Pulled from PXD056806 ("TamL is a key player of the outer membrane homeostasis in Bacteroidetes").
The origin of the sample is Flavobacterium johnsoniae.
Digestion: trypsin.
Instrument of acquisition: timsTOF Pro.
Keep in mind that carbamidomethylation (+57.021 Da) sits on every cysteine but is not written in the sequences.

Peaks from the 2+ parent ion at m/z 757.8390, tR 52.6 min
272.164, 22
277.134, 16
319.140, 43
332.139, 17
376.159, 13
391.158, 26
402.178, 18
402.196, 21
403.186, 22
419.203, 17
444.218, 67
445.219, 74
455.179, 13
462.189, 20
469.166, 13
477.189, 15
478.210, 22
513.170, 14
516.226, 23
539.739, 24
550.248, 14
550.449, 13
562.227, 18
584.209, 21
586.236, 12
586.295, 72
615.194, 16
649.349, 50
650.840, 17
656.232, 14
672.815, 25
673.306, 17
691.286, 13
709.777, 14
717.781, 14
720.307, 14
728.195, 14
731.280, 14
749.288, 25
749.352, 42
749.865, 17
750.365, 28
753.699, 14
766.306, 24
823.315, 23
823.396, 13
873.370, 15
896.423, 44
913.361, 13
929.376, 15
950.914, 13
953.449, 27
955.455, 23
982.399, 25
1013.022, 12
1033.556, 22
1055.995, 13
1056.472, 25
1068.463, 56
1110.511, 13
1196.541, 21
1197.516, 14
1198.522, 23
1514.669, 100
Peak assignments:
* 444.218 = y4+
* 586.295 = y6+ +AA
* 749.352 = y7+ +Y
* 896.423 = y8+ +F
* 953.449 = y9+ +G
* 1068.463 = y10+ +N[Deamidated]
* 1196.541 = y12+ +GA
* 319.140 = b3+ +NGF
* 376.159 = b4+ +G
* 562.227 = b6+ +AN[Deamidated]
* 766.306 = b8+ +GF
* 929.376 = b9+ +Y
* 749.288 = b8-NH3+
* 982.399 = b10-H2O+
* 1514.669 = p+
* 391.158 = FGAN[Deamidated] internal
Peptide matches:
1. NGFGAN[Deamidated]GFYAAPGDR	secure, 99%
Modified residues: deamidation on N6; Precursor mass error: +3.2 ppm; Explained intensity: 40%; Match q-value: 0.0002; Residues whose order the peaks leave open: N1-F3, P12-R15